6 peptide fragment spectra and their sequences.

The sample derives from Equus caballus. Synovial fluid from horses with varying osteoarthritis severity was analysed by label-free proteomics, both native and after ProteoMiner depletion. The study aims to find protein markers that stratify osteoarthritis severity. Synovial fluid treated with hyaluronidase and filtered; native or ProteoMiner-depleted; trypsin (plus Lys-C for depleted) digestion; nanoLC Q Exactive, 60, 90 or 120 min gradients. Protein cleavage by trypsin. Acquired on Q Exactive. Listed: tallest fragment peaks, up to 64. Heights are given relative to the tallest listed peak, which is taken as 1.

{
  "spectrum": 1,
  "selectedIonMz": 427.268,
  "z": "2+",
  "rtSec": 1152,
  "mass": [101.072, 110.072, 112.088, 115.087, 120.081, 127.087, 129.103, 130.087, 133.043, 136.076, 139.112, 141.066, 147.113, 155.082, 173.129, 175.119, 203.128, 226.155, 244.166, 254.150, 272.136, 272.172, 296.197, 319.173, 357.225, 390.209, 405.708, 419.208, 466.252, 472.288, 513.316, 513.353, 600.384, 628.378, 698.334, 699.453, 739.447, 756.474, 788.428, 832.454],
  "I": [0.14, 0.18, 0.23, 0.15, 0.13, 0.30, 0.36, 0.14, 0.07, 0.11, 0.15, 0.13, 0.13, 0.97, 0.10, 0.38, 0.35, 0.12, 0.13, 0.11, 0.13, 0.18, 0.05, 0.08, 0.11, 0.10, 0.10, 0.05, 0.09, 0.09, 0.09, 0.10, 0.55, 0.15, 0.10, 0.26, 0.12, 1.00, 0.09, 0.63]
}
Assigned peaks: 147.113 [y1 +K] | 244.166 [y2 +P] | 513.353 [y4 +LR] | 600.384 [y5 +S] | 699.453 [y6 +V] | 756.474 [y7 +G] | 155.082 [b2 +PG] | 254.150 [b3 +V] | 129.103 [y1-H2O] | 130.087 [y1-NH3] | 739.447 [y7-NH3] | 127.087 [a2] | 226.155 [a3] | 357.225 [SLR internal] | 112.088 [immonium R-NH3]
Top hit: PGVSLRPK, near certain, 99%
Monoisotopic mass: 852.5181 Da
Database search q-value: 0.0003
Source protein: Alpha-1-B glycoprotein (A1BG, F6VJR6)
Order taken from the database: L5-R6

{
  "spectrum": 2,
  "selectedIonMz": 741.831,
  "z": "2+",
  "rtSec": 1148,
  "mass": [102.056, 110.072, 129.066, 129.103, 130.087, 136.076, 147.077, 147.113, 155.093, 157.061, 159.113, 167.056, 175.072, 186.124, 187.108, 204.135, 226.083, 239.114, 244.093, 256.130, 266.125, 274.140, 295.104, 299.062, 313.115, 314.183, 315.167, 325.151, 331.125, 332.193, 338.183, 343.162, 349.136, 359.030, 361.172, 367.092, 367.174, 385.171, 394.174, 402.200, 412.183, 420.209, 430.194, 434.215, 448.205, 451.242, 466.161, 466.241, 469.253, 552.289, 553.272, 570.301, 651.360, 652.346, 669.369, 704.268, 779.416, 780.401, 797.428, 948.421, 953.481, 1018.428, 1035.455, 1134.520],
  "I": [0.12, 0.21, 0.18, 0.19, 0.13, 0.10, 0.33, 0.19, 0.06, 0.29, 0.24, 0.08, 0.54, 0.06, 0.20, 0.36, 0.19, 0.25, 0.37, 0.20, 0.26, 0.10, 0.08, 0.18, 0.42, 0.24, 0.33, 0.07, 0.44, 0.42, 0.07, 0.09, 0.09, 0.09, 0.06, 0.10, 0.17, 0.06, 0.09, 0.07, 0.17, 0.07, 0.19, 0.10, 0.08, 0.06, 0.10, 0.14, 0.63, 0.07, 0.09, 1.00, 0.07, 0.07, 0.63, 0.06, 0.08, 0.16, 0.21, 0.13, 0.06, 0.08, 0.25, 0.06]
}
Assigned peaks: 147.113 [y1 +K] | 204.135 [y2 +G] | 332.193 [y3 +Q] | 469.253 [y4 +H] | 570.301 [y5 +T] | 669.369 [y6 +V] | 797.428 [y7 +Q] | 948.421 [y8 +C[Trioxidation]] | 1035.455 [y9 +S] | 1134.520 [y10 +V] | 175.072 [b2 +SS] | 349.136 [b4 +SS] | 448.205 [b5 +V] | 129.103 [y1-H2O] | 130.087 [y1-NH3] | 186.124 [y2-H2O] | 187.108 [y2-NH3] | 314.183 [y3-H2O] | 315.167 [y3-NH3] | 451.242 [y4-H2O] | 552.289 [y5-H2O] | 553.272 [y5-NH3] | 651.360 [y6-H2O] | 652.346 [y6-NH3] | 779.416 [y7-H2O] | 780.401 [y7-NH3] | 1018.428 [y9-NH3] | 157.061 [b2-H2O] | 244.093 [b3-H2O] | 331.125 [b4-H2O] | 430.194 [b5-H2O] | 147.077 [a2] | 420.209 [a5] | 239.114 [TH internal] | 256.130 [SSV-H2O internal] | 266.125 [HQ internal] | 274.140 [SSV internal] | 338.183 [VTH internal] | 361.172 [SSSV internal] | 367.092 [SC[Trioxidation]Q internal] | 367.174 [THQ internal] | 466.161 [VSC[Trioxidation]Q internal] | 466.241 [QVTH internal] | 110.072 [immonium H]
Top hit: SSSSVSC[Trioxidation]QVTHQGK, very likely, 90%
Monoisotopic mass: 1481.6416 Da
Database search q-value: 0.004
Source protein: Immmunoglobulin lambda light chain variable region (IGL, A0A0A1E6M0)
Order taken from the database: none

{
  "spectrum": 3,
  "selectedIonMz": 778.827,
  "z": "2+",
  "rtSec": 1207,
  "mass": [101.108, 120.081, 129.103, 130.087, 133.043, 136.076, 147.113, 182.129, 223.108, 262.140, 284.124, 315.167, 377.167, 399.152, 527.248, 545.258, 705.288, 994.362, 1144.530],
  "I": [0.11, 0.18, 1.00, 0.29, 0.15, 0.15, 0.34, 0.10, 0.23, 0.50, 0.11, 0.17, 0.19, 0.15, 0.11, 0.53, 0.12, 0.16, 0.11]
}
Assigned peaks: 147.113 [y1 +K] | 262.140 [y2 +D] | 377.167 [y3 +D] | 545.258 [y5 +PA] | 705.288 [y6 +C[Carbamidomethyl]] | 994.362 [y8 +EC[Carbamidomethyl]] | 315.167 [b3 +KAD] | 129.103 [y1-H2O] | 130.087 [y1-NH3] | 527.248 [y5-H2O] | 182.129 [b2-H2O] | 101.108 [a1] | 284.124 [PAD internal] | 399.152 [PADD internal] | 120.081 [immonium F] | 133.043 [immonium C(cam)]
Top hit: KADFTEC[Carbamidomethyl]C[Carbamidomethyl]PADDK, near certain, 99%
Monoisotopic mass: 1555.6283 Da
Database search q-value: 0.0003
Source protein: Albumin (ALB, P35747)
Specificity: one end was not made by the enzyme
Order taken from the database: K1-D3, F4-T5, E6-C7, P9-A10

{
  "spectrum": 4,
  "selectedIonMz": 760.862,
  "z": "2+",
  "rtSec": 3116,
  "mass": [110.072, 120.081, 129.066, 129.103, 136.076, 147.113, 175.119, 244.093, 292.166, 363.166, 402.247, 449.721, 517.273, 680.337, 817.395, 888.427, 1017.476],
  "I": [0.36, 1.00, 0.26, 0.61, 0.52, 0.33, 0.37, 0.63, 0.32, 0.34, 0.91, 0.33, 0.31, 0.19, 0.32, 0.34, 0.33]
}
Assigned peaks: 175.119 [y1 +R] | 402.247 [y3 +NL] | 517.273 [y4 +N[Deamidated]] | 680.337 [y5 +Y] | 817.395 [y6 +H] | 888.427 [y7 +A] | 1017.476 [y8 +E] | 129.066 [b2 +AG] | 244.093 [b3 +D] | 110.072 [immonium H] | 120.081 [immonium F] | 136.076 [immonium Y]
Top hit: AGDFLEAHYN[Deamidated]NLR, near certain, 98%
Monoisotopic mass: 1519.7056 Da
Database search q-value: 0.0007
Source protein: Complement C3 (C3, A0A9L0RG95)
Order taken from the database: A1-G2, F4-L5, N11-L12

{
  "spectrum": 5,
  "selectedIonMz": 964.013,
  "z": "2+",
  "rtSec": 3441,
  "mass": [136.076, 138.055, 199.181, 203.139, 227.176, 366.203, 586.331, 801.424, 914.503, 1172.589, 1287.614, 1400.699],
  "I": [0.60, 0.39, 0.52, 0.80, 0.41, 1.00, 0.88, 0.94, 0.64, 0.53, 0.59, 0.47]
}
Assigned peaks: 586.331 [y5] | 801.424 [y8 +GGT] | 914.503 [y9 +L] | 1172.589 [y11 +EE] | 1287.614 [y12 +D] | 1400.699 [y13 +L] | 227.176 [b2 +IL] | 199.181 [a2]
Top hit: ILTAQLDEELGGTPVQSR, very likely, 90%
Monoisotopic mass: 1926.0058 Da
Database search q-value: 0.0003
Source protein: Gelsolin (GSN, Q28372)
Specificity: one end was not made by the enzyme
Order taken from the database: T3-Q5, G11-T13, P14-R18

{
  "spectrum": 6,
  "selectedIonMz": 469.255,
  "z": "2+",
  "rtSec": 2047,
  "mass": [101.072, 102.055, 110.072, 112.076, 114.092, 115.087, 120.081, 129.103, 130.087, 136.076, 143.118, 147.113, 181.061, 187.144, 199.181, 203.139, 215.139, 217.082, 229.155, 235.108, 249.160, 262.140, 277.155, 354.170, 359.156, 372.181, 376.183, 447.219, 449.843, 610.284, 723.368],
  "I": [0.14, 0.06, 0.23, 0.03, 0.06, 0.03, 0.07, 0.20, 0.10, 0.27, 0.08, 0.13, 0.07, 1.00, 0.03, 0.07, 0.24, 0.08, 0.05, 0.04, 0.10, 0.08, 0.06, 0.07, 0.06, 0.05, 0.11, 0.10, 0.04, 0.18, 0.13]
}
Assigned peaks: 147.113 [y1 +K] | 262.140 [y2 +N[Deamidated]] | 376.183 [y3 +N] | 447.219 [y4 +A] | 610.284 [y5 +Y] | 723.368 [y6 +I] | 215.139 [b2 +TL] | 129.103 [y1-H2O] | 130.087 [y1-NH3] | 359.156 [y3-NH3] | 187.144 [a2] | 235.108 [YA internal] | 249.160 [IY-CO internal] | 277.155 [IY internal] | 136.076 [immonium Y]
Top hit: TLIYANN[Deamidated]K, near certain, 98%
Monoisotopic mass: 936.4916 Da
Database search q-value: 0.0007
Order taken from the database: T1-L2